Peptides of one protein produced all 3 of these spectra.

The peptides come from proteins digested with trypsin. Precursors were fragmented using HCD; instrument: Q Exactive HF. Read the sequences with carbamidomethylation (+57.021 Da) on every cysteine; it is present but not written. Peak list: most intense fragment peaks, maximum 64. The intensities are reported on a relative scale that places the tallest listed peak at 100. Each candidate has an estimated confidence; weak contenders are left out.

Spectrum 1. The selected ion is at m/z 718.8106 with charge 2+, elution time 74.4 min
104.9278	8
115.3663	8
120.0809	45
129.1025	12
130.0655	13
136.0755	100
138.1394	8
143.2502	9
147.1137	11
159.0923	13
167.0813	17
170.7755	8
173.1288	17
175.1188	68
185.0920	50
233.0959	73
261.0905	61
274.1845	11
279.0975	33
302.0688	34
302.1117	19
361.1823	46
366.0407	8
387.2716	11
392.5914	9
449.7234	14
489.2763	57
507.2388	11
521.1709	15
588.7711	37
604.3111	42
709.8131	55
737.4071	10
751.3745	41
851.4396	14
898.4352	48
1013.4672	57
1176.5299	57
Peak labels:
immonium F 120.08
immonium Y 136.08
y1 175.12
a2 233.10
b2 261.09
internal-YD 279.10
y3 361.18
y7(2+) 449.72
y4 489.28
y8(2+) 507.24
b4-18 521.17
y9(2+) 588.77
y5 604.31
parent-18(2+) 709.81
y6 751.37
y7 898.44
y8 1013.47
y9 1176.53
Likeliest peptide: EMYDFFDKGER
Posterior probability: 0.99
Other possibilities: none

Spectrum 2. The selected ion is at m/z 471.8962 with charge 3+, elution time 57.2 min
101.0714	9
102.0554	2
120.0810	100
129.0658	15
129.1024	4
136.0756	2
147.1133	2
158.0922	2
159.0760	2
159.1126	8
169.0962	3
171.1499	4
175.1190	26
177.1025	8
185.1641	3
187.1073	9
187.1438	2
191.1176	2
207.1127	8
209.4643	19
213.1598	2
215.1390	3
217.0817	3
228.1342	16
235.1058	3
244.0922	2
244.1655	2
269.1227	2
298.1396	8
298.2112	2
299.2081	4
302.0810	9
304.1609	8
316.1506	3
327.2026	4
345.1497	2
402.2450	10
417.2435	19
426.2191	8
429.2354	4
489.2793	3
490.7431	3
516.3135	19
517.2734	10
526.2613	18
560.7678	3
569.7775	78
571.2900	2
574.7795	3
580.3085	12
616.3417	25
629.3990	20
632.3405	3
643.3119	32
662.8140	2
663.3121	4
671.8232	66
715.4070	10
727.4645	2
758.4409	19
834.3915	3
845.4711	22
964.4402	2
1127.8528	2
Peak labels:
a2 101.07
immonium E 102.06
immonium F 120.08
b2 129.07
immonium Y 136.08
y1-17 158.09
internal-SA 159.08
y1 175.12
internal-FS-28 207.11
internal-FS 235.11
y2 304.16
y3 417.24
y6(2+) 426.22
y7(2+) 490.74
y8(2+) 526.26
y9-18(2+) 560.77
y9(2+) 569.78
y4 580.31
y10(2+) 643.31
y11-18(2+) 662.81
y11-17(2+) 663.31
y11(2+) 671.82
Likeliest peptide: AGFSAERDYLER
Posterior probability: 0.99
Other possibilities: none

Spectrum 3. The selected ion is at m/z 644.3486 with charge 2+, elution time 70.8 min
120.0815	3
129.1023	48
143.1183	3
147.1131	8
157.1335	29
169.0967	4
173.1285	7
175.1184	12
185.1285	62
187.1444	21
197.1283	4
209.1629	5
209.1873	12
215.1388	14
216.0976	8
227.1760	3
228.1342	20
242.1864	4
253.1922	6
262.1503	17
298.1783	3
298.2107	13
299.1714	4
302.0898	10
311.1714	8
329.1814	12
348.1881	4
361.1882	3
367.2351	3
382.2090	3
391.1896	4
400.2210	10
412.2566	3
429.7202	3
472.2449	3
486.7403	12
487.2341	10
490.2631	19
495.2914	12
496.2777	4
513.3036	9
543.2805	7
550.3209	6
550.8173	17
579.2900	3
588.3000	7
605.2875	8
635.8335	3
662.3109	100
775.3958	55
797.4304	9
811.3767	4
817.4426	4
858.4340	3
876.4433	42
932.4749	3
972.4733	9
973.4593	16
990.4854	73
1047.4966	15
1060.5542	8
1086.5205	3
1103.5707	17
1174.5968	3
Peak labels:
a2 157.13
y1 175.12
b2 185.13
internal-TL-28 187.14
internal-TL-18 197.13
internal-TL 215.14
internal-NT 216.10
internal-IN 228.13
y2 262.15
b3 298.21
internal-AIN 299.17
internal-INT-18 311.17
internal-INT 329.18
y3 391.19
internal-AINT 400.22
b4 412.26
y8-18(2+) 429.72
y4-18 472.24
y9-18(2+) 486.74
y9-17(2+) 487.23
y4 490.26
b5-18 495.29
b5-17 496.28
b5 513.30
y10-18(2+) 543.28
y11-17(2+) 579.29
y5 605.29
parent-17(2+) 635.83
y6 662.31
y7 775.40
y8-18 858.43
y8 876.44
y9-18 972.47
y9-17 973.46
y9 990.49
y10 1103.57
y11 1174.60
Likeliest peptide: LAINTLGDVESR
Posterior probability: 0.99
Other possibilities: none

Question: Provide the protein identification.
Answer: Histidine--tRNA ligase (hisS, A0A3Q8CSX6, Liquorilactobacillus hordei).

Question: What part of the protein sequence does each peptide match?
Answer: EMYDFFDKGER (64-74), LAINTLGDVESR (163-174), AGFSAERDYLER (357-368).

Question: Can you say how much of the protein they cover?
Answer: 8% coverage, from 35 of 433 residues.